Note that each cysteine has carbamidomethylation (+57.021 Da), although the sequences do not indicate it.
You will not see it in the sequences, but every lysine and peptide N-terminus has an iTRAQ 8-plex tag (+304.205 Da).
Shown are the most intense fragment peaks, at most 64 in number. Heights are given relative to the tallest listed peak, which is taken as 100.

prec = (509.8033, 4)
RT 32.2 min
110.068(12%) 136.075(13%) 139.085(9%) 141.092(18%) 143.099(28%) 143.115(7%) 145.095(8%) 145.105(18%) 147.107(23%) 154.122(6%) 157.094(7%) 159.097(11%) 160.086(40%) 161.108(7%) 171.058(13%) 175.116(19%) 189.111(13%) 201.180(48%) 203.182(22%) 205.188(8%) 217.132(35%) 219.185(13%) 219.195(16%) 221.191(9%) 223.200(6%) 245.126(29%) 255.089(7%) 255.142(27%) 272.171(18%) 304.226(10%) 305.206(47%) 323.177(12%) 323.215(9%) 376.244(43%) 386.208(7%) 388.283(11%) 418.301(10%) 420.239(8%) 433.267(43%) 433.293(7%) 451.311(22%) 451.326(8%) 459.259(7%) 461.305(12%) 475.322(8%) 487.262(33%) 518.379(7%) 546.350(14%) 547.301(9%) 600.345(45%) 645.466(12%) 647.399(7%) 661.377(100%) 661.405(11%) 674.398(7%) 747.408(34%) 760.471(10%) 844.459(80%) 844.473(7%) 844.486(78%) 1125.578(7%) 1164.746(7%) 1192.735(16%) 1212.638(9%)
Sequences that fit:
  AGLDVKPFITNPR	99%
Modified residues: only the fixed ones | Formula: C79[13C]14H154N24[15N]2O24 | Theoretical neutral mass: 2035.2040 Da | Matched intensity: 34% | Cleavages seen: 11 of 12 | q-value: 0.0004 | Protein's organism: Mus musculus | Precursor neutral mass: 2035.184 Da
Assignments:
b4: 661.377
y5: 600.345
b2: 433.267
b1: 376.244
y6: 747.408
y4: 487.262
y2-NH3: 255.142
y1: 175.116
y2: 272.171
b6: 1192.735
b3: 546.350
y3: 386.208
DVK internal: 647.399
y7: 844.473
a6: 1164.746
PFIT internal: 459.259

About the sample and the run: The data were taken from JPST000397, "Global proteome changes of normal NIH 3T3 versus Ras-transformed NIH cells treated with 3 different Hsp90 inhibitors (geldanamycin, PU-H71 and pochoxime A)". The sample under study is from Mus musculus. Sample conditions: material: cultured fibroblast cells; time: 24 h treatment; medium: DMEM with 10% fetal bovine serum; mixed in run: normal NIH-3T3 and Ras-transformed NIH-3T3 cells treated with vehicle (DMSO), geldanamycin, PU-H71 or pochoxime A. Enzyme used for proteolysis: trypsin. The instrument used was TripleTOF 5600.